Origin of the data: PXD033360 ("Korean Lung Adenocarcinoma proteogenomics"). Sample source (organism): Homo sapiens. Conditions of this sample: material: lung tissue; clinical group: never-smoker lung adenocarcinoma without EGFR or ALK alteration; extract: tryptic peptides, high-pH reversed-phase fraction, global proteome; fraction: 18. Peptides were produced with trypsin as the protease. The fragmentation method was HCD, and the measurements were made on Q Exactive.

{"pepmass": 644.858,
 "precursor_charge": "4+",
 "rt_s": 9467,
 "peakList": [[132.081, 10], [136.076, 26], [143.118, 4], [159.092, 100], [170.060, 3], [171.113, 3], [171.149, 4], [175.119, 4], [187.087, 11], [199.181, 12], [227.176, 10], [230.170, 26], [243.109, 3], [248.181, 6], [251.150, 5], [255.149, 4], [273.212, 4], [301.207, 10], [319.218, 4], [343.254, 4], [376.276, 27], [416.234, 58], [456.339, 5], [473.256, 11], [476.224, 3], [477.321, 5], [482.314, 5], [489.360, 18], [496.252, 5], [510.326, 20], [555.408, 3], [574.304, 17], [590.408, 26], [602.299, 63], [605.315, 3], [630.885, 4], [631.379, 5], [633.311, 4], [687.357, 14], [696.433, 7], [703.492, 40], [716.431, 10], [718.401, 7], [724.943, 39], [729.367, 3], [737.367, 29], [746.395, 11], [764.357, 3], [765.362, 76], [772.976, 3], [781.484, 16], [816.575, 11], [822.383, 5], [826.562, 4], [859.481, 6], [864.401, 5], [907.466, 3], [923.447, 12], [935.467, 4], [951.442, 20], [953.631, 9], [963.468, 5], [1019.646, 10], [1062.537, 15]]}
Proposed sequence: [+229.1629]-ADGEYWLGLQNM[+15.9949]HLLTLK[+229.1629] (confidence 0.90)
Formula: C112[13C]8H188N26[15N]2O32S | Calculated monoisotopic mass: 2575.3874 Da | Bond coverage: 12 of 17 | Precursor neutral mass: 2575.403 Da | Order taken from the database: L7-M12
Peak identities: {"376.276": "y1", "489.360": "y2", "590.408": "y3", "703.492": "y4", "816.575": "y5", "953.631": "y6", "477.321": "y6²⁺", "301.207": "b1", "416.234": "b2", "473.256": "b3", "602.299": "b4", "765.362": "b5", "951.442": "b6", "273.212": "a1", "574.304": "a4", "737.367": "a5", "923.447": "a6", "143.118": "int(LG-CO)", "171.113": "int(LG)", "199.181": "int(LL-CO)", "227.176": "int(LL)", "243.109": "int(QN)", "251.150": "int(HL)", "136.076": "immonium Y", "159.092": "immonium W", "230.170": "tag ion"}